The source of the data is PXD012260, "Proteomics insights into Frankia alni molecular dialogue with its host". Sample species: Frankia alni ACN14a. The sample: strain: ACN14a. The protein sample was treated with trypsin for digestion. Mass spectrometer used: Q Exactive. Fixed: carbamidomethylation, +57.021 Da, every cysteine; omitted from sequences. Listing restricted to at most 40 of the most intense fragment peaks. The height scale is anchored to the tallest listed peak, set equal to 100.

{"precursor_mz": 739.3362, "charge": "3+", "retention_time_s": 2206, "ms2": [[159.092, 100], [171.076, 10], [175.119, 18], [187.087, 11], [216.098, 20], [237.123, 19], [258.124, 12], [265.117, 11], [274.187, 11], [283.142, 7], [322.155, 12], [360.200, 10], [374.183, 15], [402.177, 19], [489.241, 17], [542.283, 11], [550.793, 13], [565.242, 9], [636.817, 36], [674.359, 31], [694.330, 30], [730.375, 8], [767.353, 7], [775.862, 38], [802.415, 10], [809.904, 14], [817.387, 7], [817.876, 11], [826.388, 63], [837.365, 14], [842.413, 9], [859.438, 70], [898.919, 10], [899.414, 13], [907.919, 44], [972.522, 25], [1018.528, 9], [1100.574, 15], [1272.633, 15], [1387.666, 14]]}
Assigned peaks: y1 +R at 175.119, y3 +NA at 360.200, y4 +E at 489.241, y6 +GK at 674.359, y7 +Q at 802.415, y8 +G at 859.438, y9 +L at 972.522, y10 +Q at 1100.574, y10++ at 550.793, y12 +GD at 1272.633, y12++ at 636.817, y13 +D at 1387.666, y13++ at 694.330, y14++ +Y at 775.862, y15++ +T at 826.388, y16++ +Y at 907.919, b3 +SGA at 216.098, b4 +W at 402.177, b5 +Y at 565.242, y8-NH3 at 842.413, y10-NH3++ at 542.283, y14-NH3++ at 767.353, y15-H2O++ at 817.387, y15-NH3++ at 817.876, y16-H2O++ at 898.919, y16-NH3++ at 899.414, a4 at 374.183, int. YT-CO at 237.123, int. AW at 258.124, int. YT at 265.117, imm W at 159.092
Best hit: SGAWYTYDGDQLGQGKENAR
How sure: 0.99
Close rivals: -
Modifications: none | Chemical formula: C95H138N28O34 | Monoisotopic mass: 2214.9930 Da | Mass error: -2.8 ppm | Share of listed intensity explained: 88% | Protein match: Protein RecA (recA, Q0RDW5) | Organism: Frankia alni